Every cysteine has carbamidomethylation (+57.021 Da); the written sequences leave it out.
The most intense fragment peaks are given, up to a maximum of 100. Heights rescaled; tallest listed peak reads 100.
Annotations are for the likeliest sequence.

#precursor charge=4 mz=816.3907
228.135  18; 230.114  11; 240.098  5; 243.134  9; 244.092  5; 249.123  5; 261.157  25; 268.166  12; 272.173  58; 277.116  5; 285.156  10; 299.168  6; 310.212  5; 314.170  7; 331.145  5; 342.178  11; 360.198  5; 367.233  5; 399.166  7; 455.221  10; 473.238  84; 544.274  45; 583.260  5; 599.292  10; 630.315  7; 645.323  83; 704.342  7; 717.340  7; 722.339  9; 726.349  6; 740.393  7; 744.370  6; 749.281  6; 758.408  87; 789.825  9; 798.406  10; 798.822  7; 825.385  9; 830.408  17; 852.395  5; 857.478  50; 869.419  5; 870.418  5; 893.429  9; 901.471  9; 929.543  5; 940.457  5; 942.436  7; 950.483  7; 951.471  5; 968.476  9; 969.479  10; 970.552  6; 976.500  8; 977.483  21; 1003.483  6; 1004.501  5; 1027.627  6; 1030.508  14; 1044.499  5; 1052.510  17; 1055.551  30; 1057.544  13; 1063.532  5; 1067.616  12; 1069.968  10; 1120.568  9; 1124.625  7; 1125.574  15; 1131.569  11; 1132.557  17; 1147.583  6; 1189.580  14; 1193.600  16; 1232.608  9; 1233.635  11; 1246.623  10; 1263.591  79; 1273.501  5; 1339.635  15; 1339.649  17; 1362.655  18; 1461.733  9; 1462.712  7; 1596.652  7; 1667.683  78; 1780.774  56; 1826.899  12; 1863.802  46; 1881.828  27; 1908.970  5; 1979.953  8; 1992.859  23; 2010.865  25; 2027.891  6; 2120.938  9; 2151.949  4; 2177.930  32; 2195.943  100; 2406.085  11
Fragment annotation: 261.157 is y3; 268.166 is internal-GPL; 310.212 is internal-PLV; 367.233 is internal-GPLV; 455.221 is y5-H2O; 473.238 is y5; 544.274 is y6; 645.323 is y7; 740.393 is y8-H2O; 758.408 is y8; 789.825 is b14-H2O++; 798.822 is b14++; 857.478 is y9; 970.552 is y10; 1067.616 is y11; 1069.968 is b19++; 1124.625 is y12; 1273.501 is b11; 1596.652 is b14; 1667.683 is b15; 1780.774 is b16; 1863.802 is b17-H2O; 1881.828 is b17; 1992.859 is b18-H2O; 2010.865 is b18; 2177.930 is b20-H2O; 2195.943 is b20; 2406.085 is b22
Matches:
1. SNDGSWSSHWEHSVALTEQGPLVLTAPDGGK, almost certain, 99%
Mods: none; Chemical formula: C142H212N40O49; Calculated mass: 3261.5327 Da; Precursor error: +0.3 ppm; Intensity explained: 53%; Cleavages seen: 15 of 30; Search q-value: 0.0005; Protein: Methionine aminopeptidase (map-1, A0ABY3Z3L7); Protein positions: 232-262; Taxon: Streptomyces rimosus; Precursor neutral mass: 3261.534 Da; Order not fixed by the main ion series: S1-E11, H12-V14, P27-D28, G29-K31

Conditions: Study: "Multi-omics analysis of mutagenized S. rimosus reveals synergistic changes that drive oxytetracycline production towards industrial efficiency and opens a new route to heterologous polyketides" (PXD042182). Material from Streptomyces rimosus subsp. rimosus was analysed. The sample: material: cells. For digestion, trypsin was used. Analysis was carried out on Q Exactive HF. These are deconvoluted peaks, so an ion of higher charge, the precursor included, can appear at its 1+ m/z.